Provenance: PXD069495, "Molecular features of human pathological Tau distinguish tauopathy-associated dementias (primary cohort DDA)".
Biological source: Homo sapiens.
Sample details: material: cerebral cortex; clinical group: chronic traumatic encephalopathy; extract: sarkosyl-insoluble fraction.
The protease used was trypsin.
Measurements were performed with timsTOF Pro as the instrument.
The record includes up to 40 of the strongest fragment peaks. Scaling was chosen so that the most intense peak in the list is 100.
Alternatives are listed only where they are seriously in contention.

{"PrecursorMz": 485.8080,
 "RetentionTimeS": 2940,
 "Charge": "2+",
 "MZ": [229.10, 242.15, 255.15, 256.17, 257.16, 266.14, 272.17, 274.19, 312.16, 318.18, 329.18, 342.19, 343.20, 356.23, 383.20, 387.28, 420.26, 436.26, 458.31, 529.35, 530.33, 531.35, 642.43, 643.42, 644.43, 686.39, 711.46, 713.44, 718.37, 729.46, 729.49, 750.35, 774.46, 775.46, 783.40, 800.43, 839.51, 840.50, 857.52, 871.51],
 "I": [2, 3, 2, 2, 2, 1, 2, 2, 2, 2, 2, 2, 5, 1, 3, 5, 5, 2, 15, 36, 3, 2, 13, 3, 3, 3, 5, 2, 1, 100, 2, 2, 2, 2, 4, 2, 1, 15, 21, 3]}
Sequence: IQSLAAIVR
Est. probability: 0.99
Close rivals: n/a
Formula: C43H79N13O12 | Calculated mass: 969.5971 Da | Bonds covered: 7 of 8 | Peptide ends: one end was not made by the enzyme
Fragment annotation:
242.15: b2+
257.16: y2-NH3+
274.19: y2+
312.16: b3-NH3+
329.18: b3+
343.20: internal SLAA
356.23: y7-H2O++
387.28: y3+
420.26: y8-H2O++
458.31: y4+
529.35: y5+
642.43: y6+
711.46: y7-H2O+
729.46: y7+
839.51: y8-H2O+
840.50: y8-NH3+
857.52: y8+